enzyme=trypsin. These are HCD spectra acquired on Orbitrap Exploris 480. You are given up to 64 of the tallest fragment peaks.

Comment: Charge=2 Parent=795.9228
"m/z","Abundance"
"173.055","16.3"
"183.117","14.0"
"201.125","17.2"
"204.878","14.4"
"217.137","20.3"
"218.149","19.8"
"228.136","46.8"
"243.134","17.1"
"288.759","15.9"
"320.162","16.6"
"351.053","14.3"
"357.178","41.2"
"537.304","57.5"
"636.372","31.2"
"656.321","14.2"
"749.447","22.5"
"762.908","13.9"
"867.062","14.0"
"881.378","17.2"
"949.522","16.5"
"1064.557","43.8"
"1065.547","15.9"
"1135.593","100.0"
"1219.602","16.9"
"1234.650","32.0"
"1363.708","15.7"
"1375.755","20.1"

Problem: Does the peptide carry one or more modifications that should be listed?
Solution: No, none to report.

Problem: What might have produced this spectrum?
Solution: GGLEVADEALVGYVAK
ID confidence: 0.99

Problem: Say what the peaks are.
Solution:
- 218.149: y2
- 537.304: y5
- 636.372: y6
- 749.447: y7
- 949.522: y9
- 1064.557: y10
- 1135.593: y11
- 1234.650: y12
- 1363.708: y13
- 228.136: b3
- 357.178: b4
- 201.125: y2-NH3
- 243.134: internal-LE
- 320.162: internal-VGY

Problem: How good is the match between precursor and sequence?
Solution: By calculation the m/z is 795.9223, which means an error of +0.6 ppm.

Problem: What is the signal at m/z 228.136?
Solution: Ion b3 is the peak at m/z 228.136: the first 3 residues (GGL), charge 1+.

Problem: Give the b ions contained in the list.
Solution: b3 and b4.

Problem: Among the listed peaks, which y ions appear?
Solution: y2, y5, y6, y7, y9, y10, y11, y12 and y13.